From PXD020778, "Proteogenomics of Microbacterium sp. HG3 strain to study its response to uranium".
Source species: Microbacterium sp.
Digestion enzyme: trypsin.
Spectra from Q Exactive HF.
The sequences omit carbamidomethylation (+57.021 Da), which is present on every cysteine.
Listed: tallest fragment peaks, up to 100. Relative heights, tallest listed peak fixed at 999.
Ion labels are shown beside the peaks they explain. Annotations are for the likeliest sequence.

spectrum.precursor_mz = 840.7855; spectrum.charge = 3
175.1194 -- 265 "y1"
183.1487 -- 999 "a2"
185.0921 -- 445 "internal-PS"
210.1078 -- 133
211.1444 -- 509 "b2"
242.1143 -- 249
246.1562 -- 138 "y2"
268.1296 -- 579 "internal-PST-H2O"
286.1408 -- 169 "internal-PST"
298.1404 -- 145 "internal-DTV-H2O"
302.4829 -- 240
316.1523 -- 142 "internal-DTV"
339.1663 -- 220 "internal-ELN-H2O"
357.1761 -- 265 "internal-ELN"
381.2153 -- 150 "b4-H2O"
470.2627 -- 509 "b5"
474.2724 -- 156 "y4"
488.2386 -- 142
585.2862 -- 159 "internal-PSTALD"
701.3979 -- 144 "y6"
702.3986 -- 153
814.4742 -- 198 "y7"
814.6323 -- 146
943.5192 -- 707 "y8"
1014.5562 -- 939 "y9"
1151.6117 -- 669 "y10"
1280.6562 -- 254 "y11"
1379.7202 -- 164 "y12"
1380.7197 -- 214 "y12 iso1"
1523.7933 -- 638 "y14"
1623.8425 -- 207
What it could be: {"LPSTALDTVVGSVEHAELNLEVAR": 0.99}
Molecular formula: C109H182N30O38
Calculated monoisotopic mass: 2519.3231 Da
Precursor mass error: +4.6 ppm
Explained intensity: 87%
Bond coverage: 13 of 23
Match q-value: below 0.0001
Measured neutral mass: 2519.335 Da
Order taken from the database: L1-P2, S3-A5, L6-V10, G11-S12, N19-L20, E21-V22